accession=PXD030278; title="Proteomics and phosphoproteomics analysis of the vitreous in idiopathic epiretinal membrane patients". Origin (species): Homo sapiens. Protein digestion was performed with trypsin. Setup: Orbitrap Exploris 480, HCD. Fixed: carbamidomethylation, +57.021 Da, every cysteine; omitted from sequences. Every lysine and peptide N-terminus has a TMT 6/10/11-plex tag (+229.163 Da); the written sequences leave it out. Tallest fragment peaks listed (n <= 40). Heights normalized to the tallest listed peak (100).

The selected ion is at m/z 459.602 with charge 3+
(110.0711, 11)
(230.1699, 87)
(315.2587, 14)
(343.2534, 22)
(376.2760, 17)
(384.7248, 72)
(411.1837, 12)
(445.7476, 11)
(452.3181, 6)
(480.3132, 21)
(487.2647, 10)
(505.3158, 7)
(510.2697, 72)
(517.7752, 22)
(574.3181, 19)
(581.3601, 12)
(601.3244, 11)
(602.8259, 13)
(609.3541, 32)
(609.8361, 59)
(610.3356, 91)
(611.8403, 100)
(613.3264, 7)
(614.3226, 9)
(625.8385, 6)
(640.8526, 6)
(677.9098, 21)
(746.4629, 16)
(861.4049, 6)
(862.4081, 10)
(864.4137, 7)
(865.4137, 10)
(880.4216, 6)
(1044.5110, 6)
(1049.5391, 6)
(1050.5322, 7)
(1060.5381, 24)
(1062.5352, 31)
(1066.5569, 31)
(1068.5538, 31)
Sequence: LHELQEK with a sodium ion in place of a proton (+21.982 Da); the site is not settled (0.90)
From protein: Apolipoprotein A-I (APOA1, P02647) | Position in protein: 158-164 | Species: Homo sapiens
Marked peaks:
110.0711,Imm-H
230.1699,cleaved tag
315.2587,a1
343.2534,b1
376.2760,y1
384.7248,y4(2+)
452.3181,a2
480.3132,b2
510.2697,y2-NH3
517.7752,y6(2+)
581.3601,a3
609.3541,b3